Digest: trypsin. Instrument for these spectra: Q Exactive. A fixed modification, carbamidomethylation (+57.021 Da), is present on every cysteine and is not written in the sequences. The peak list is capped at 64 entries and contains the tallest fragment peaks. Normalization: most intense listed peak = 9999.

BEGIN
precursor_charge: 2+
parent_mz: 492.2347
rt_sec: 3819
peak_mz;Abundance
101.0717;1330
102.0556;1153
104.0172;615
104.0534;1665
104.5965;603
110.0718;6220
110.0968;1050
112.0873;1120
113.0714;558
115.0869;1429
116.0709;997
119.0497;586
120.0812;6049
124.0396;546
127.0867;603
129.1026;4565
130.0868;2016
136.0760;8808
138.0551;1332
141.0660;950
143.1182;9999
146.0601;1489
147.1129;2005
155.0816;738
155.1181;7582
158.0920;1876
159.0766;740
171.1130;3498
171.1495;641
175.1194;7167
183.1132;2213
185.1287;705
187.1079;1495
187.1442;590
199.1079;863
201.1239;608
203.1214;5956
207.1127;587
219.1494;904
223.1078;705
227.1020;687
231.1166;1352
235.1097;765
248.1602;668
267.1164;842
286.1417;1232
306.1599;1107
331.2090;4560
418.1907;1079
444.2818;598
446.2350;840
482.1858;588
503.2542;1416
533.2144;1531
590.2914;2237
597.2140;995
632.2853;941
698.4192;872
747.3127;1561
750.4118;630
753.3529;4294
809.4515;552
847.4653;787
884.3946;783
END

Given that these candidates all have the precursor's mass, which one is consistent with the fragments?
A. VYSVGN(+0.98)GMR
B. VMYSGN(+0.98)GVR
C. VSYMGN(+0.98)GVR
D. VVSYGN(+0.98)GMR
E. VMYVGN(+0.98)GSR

VMYSGN(+0.98)GVR, option B.

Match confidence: near certain, 99%
Interpreted peaks:
m/z 136.0760: Y immonium
m/z 175.1194: y1
m/z 203.1214: a2
m/z 331.2090: y3
m/z 753.3529: y7
m/z 590.2914: y6
m/z 158.0920: y1-NH3
m/z 104.0534: M immonium
m/z 503.2542: y5
m/z 231.1166: b2
m/z 112.0873: R-NH3 immonium
m/z 446.2350: y4
m/z 884.3946: y8